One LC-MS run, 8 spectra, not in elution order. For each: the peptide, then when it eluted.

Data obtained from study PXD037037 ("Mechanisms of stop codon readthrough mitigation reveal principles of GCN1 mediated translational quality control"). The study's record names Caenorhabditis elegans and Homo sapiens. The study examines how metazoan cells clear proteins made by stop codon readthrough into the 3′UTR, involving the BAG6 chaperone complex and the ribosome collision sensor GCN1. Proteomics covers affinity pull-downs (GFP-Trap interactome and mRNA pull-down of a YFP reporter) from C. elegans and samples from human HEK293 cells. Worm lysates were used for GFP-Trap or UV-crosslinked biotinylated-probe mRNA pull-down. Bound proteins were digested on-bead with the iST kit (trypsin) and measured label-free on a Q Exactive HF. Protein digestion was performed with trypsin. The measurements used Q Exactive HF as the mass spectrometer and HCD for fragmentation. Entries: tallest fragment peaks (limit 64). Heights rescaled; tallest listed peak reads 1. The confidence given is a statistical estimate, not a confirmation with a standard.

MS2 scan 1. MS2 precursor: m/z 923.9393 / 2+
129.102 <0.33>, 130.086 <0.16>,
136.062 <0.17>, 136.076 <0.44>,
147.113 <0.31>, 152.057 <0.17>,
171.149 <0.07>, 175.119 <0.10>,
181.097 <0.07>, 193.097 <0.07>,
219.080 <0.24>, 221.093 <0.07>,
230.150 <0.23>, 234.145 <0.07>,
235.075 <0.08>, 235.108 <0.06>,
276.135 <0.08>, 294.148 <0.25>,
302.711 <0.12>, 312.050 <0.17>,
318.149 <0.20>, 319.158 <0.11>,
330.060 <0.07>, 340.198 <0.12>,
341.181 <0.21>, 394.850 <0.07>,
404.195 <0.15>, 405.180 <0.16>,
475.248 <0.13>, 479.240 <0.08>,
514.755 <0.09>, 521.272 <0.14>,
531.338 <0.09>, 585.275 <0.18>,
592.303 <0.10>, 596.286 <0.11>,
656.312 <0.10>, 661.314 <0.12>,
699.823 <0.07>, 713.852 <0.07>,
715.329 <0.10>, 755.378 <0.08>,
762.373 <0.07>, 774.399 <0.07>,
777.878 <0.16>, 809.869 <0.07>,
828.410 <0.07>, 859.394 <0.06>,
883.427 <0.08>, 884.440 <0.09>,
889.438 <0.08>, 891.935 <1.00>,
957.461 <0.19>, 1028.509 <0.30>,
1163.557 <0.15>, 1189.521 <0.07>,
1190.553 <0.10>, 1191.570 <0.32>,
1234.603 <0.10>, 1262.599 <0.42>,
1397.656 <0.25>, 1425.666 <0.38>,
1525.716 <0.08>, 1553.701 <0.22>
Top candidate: VESRNELEAYAYQM(+15.99)K
Assignment confidence: firm, 99%
Peak labels:
precursor-CH4SO++: 891.935
imm(Y): 136.076
b11: 1262.599
b12: 1425.666
y1-H2O: 129.102
b10: 1191.570
y1: 147.113
b9: 1028.509
y2: 294.148
y2-CH4SO: 230.150
b13: 1553.701
b8: 957.461
y4: 585.275
y13-CH4SO++: 777.878
y3-NH3: 405.180
y1-NH3: 130.086
y3-H2O: 404.195
y4-CH4SO: 521.272
b10++: 596.286
a11: 1234.603
y5: 656.312
b6: 715.329
b9++: 514.755
b8++: 479.240
b7: 828.410
y13++: 809.869
Retention time: 65.1 min

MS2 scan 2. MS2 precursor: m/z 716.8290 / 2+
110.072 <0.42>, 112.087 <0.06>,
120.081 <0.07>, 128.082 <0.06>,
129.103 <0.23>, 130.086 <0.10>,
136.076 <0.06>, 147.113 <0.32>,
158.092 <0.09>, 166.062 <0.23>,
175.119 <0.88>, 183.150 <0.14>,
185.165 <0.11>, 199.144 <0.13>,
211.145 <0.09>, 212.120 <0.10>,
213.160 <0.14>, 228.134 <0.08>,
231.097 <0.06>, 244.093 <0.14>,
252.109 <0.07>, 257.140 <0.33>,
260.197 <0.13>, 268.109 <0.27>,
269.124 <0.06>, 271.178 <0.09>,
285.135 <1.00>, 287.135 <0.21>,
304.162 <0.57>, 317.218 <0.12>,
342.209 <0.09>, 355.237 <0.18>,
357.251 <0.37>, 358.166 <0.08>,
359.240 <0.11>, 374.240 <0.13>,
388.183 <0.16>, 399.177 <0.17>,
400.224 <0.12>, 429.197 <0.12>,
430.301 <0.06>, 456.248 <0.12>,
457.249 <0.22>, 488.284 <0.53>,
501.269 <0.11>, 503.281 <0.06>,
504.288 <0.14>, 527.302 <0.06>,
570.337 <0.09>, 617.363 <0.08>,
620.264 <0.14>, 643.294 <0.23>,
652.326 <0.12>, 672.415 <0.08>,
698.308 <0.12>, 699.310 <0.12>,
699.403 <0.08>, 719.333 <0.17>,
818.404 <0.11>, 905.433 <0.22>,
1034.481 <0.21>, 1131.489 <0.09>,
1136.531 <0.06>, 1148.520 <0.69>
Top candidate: FHNESVVSNDER
Assignment confidence: firm, 99%
Peak labels:
b2: 285.135
y1: 175.119
y10: 1148.520
y2: 304.162
imm(H): 110.072
a2: 257.140
y11++: 643.294
y8: 905.433
y2-NH3: 287.135
y9: 1034.481
y6: 719.333
b3: 399.177
internal NE: 244.093
y5: 620.264
internal VV: 199.144
y7: 818.404
y1-NH3: 158.092
y10-NH3: 1131.489
internal HN: 252.109
imm(F): 120.081
imm(R-NH3): 112.087
Retention time: 27.9 min

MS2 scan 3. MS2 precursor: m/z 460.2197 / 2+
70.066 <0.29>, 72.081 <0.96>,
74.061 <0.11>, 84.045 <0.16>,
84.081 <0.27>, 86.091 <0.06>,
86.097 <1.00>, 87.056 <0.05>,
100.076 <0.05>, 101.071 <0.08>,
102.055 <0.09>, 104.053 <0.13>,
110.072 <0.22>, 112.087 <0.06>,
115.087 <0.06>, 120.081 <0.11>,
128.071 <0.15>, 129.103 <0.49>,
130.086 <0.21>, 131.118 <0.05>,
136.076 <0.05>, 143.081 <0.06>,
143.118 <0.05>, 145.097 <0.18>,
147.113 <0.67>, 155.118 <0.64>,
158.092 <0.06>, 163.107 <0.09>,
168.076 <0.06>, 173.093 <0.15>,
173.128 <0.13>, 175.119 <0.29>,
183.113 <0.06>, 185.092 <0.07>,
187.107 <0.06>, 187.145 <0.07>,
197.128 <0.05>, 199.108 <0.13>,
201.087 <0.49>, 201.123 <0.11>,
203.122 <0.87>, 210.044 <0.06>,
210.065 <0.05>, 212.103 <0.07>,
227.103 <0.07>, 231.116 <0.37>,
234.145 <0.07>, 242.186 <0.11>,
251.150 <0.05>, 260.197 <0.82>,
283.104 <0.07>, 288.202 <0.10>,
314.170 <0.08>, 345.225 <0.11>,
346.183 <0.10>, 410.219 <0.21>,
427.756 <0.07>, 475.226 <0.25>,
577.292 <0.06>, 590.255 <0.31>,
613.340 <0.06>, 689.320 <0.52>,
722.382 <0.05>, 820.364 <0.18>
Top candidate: VMVDENGR
Assignment confidence: firm, 99%
Peak labels:
imm(V): 72.081
a2: 203.122
y6: 689.320
b2: 231.116
y5: 590.255
y1: 175.119
y4: 475.226
y7: 820.364
imm(E-H2O): 84.045
imm(M): 104.053
y3: 346.183
imm(E): 102.055
y1-NH3: 158.092
imm(R-NH3): 112.087
imm(N): 87.056
Retention time: 22.8 min

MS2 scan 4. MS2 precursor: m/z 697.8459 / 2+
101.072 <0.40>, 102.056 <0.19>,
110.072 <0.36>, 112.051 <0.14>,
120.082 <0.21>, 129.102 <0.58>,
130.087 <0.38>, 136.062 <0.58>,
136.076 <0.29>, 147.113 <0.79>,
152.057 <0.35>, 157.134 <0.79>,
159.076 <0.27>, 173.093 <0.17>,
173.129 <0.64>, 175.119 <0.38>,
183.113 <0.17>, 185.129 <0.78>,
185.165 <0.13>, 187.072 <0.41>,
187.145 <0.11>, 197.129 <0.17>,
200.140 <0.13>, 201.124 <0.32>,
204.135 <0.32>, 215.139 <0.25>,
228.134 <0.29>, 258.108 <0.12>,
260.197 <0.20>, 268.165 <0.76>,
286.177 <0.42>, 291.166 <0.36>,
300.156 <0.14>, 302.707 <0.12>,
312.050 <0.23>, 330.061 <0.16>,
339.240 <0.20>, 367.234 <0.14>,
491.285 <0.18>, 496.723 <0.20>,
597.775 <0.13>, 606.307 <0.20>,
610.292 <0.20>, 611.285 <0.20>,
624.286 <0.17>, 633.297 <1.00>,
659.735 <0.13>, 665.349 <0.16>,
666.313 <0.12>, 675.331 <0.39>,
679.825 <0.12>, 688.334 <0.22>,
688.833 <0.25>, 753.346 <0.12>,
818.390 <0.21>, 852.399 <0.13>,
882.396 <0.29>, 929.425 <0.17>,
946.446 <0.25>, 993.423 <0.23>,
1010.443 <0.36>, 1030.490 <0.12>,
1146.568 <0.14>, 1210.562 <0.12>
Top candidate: ALTVQEM(+15.99)DSLSGK
Assignment confidence: firm, 99%
Peak labels:
y1: 147.113
a2: 157.134
b2: 185.129
b3-H2O: 268.165
y1-H2O: 129.102
b3: 286.177
imm(Q): 101.072
y1-NH3: 130.087
y3: 291.166
y9: 1010.443
y2: 204.135
y8: 882.396
precursor-H2O++: 688.833
y9-CH4SO: 946.446
y9-NH3: 993.423
y8-CH4SO: 818.390
y6: 606.307
y9-H2O++: 496.723
imm(E): 102.056
y5: 491.285
y11-CH4SO: 1146.568
b4-H2O: 367.234
y7: 753.346
y11: 1210.562
Retention time: 59.7 min

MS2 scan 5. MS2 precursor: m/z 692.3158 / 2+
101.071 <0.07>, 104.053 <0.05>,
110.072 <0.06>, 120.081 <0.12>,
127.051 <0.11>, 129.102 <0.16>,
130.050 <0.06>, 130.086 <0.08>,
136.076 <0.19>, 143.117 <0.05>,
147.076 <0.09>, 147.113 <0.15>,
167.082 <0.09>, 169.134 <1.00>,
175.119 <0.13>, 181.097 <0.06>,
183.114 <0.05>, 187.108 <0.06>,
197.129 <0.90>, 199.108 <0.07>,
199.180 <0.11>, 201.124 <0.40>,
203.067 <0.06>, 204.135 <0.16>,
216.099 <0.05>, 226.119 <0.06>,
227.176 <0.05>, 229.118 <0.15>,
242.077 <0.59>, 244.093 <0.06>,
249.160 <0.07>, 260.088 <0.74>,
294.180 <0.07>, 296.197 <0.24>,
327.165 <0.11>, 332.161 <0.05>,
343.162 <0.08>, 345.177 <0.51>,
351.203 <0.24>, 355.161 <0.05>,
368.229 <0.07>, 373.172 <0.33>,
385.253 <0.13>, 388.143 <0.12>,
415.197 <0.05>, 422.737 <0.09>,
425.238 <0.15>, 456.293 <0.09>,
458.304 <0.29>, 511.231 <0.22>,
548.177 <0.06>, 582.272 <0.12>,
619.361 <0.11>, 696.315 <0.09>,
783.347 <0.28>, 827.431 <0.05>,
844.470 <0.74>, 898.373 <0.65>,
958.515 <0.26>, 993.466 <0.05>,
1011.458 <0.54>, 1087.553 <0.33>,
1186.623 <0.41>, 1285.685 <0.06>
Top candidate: GSDIIDSNAC(+57.02)FGK
Assignment confidence: firm, 99%
Peak labels:
b3: 260.088
y8: 898.373
b3-H2O: 242.077
y9: 1011.458
a4: 345.177
b4: 373.172
y7: 783.347
y3: 351.203
y4: 511.231
y1-H2O: 129.102
y2: 204.135
y1: 147.113
y5: 582.272
imm(F): 120.081
b2-H2O: 127.051
y6: 696.315
y1-NH3: 130.086
y2-NH3: 187.108
b4-H2O: 355.161
Retention time: 77.5 min

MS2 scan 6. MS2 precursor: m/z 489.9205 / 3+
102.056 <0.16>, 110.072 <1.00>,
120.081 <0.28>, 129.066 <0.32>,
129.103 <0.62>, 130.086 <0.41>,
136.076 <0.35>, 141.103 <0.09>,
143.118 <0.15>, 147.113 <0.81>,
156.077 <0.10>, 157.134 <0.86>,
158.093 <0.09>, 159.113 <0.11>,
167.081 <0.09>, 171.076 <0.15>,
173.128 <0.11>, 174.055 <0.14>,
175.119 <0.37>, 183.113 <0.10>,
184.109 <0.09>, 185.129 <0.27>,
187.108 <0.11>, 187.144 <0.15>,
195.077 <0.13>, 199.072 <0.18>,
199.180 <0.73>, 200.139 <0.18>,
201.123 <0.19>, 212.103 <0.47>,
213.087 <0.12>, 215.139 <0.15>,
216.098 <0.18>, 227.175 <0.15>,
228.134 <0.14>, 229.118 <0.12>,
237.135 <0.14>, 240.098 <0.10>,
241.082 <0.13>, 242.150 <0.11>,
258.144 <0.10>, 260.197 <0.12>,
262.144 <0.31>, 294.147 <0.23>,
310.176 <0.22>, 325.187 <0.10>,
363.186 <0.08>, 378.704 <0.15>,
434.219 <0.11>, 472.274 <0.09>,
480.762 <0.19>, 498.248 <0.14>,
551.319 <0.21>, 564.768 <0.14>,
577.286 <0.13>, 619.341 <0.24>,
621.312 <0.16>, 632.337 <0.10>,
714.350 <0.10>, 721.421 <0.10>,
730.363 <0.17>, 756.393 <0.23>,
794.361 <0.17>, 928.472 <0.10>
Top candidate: TNPNLTLHDVTDK
Assignment confidence: firm, 99%
Peak labels:
imm(H): 110.072
y1: 147.113
y1-H2O: 129.103
y1-NH3: 130.086
y2: 262.144
b2: 216.098
b2-NH3: 199.072
y5: 577.286
y8: 928.472
internal PNL: 325.187
y6: 714.350
y3: 363.186
Retention time: 65.1 min

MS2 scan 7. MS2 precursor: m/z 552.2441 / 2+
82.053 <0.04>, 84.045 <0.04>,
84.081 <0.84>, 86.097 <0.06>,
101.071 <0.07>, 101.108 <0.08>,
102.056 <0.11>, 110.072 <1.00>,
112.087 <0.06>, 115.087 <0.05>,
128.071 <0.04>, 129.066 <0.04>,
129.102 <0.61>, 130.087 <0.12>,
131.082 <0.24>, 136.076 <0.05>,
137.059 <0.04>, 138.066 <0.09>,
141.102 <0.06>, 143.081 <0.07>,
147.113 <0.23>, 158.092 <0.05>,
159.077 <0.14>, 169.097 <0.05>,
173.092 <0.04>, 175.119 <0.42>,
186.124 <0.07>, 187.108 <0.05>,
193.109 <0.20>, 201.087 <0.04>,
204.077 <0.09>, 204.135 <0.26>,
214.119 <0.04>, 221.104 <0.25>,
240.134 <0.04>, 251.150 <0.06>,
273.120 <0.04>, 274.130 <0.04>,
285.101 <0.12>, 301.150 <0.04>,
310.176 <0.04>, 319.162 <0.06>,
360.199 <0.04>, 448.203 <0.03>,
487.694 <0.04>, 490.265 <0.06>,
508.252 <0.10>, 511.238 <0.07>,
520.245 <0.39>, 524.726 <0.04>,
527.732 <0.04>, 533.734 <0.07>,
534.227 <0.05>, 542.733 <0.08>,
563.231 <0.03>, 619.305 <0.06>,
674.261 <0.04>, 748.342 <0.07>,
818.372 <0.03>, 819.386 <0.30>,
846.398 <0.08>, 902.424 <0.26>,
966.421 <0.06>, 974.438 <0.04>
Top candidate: HM(+15.99)AEETVDR
Assignment confidence: firm, 99%
Peak labels:
imm(H): 110.072
y1: 175.119
precursor-CH4SO++: 520.245
y7: 819.386
y8-CH4SO: 902.424
b2-CH4SO: 221.104
b2: 285.101
imm(E): 102.056
y6: 748.342
y4: 490.265
imm(R-NH3): 112.087
y5: 619.305
y8: 966.421
y1-NH3: 158.092
imm(E-H2O): 84.045
y5-H2O++: 301.150
y2-NH3: 273.120
Retention time: 10.4 min

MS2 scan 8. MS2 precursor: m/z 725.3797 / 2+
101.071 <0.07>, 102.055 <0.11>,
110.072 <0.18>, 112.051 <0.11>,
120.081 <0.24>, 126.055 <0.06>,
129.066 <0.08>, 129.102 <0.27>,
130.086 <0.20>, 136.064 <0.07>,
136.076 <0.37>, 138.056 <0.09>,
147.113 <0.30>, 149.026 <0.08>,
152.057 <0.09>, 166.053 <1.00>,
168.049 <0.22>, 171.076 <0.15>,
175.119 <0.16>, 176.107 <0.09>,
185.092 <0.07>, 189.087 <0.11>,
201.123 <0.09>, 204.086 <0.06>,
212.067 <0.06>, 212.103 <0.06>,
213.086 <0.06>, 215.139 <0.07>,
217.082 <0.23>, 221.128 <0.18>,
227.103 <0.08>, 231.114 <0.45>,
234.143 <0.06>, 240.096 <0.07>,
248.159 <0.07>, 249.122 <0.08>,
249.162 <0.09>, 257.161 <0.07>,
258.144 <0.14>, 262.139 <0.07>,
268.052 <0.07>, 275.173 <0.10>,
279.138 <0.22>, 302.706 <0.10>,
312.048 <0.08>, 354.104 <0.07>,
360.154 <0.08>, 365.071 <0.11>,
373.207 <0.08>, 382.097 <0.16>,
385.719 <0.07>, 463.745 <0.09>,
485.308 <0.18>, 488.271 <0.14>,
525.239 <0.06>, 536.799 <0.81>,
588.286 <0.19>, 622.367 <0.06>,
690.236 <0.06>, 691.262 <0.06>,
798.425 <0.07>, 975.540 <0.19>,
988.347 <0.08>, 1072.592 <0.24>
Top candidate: FTEPPQQHPLQK
Assignment confidence: firm, 99%
Peak labels:
y9++: 536.799
b2-H2O: 231.114
y1: 147.113
y1-H2O: 129.102
imm(F): 120.081
y9: 1072.592
y1-NH3: 130.086
b10++: 588.286
y8: 975.540
imm(H): 110.072
a2: 221.128
y4: 485.308
y8++: 488.271
y2-NH3: 258.144
imm(E): 102.055
y2: 275.173
b2: 249.122
b3-H2O: 360.154
y2-H2O: 257.161
imm(Q): 101.071
y5: 622.367
Retention time: 40.9 min